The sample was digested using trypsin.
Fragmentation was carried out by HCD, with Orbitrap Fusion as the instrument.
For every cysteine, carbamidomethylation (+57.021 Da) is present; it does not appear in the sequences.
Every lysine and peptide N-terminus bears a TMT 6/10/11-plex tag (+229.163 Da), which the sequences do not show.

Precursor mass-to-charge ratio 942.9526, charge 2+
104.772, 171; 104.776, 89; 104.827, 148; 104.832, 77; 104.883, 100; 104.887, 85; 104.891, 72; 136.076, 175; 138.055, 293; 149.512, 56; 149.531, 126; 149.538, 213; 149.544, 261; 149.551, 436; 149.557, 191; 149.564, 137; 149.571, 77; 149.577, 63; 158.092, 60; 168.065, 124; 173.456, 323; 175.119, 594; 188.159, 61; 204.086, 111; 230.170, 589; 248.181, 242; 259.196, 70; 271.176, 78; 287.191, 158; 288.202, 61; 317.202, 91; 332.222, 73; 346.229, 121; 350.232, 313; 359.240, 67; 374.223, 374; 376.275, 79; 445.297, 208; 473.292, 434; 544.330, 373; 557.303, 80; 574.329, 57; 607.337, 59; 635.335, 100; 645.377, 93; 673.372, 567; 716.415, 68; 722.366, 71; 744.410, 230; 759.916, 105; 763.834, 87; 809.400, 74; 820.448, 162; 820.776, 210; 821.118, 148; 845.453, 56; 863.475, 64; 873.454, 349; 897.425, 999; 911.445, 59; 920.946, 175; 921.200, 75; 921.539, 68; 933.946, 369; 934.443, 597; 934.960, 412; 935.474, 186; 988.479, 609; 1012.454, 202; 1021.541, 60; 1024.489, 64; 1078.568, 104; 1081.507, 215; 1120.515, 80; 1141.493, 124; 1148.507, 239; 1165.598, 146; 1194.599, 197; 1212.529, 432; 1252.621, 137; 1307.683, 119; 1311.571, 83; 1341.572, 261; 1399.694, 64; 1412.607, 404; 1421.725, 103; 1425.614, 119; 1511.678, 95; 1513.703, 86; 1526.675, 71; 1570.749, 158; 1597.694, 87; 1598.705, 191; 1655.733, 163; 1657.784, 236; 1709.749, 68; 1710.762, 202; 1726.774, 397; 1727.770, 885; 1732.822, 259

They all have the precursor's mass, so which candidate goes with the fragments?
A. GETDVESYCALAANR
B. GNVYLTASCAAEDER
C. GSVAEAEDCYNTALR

C = GSVAEAEDCYNTALR. b and y ions with a match: 6 for A, 4 for B and 25 for C.

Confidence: very strong
Fragment annotation: 136.076 = imm(Y); 158.092 = y1-NH3; 175.119 = y1; 230.170 = cleaved tag; 259.196 = a1; 271.176 = y2-NH3; 287.191 = b1; 288.202 = y2; 346.229 = a2; 359.240 = y3; 374.223 = b2; 445.297 = a3; 473.292 = b3; 544.330 = b4; 557.303 = y5-NH3; 574.329 = y5; 645.377 = a5; 673.372 = b5; 716.415 = a6; 744.410 = b6; 845.453 = a7; 873.454 = b7; 897.425 = y7; 933.946 = prec-H2O 2+; 934.443 = prec-NH3 2+; 988.479 = b8; 1012.454 = y8; 1120.515 = a9; 1141.493 = y9; 1148.507 = b9; 1212.529 = y10; 1311.571 = b10; 1341.572 = y11; 1412.607 = y12; 1425.614 = b11; 1511.678 = y13; 1526.675 = b12; 1597.694 = b13; 1598.705 = y14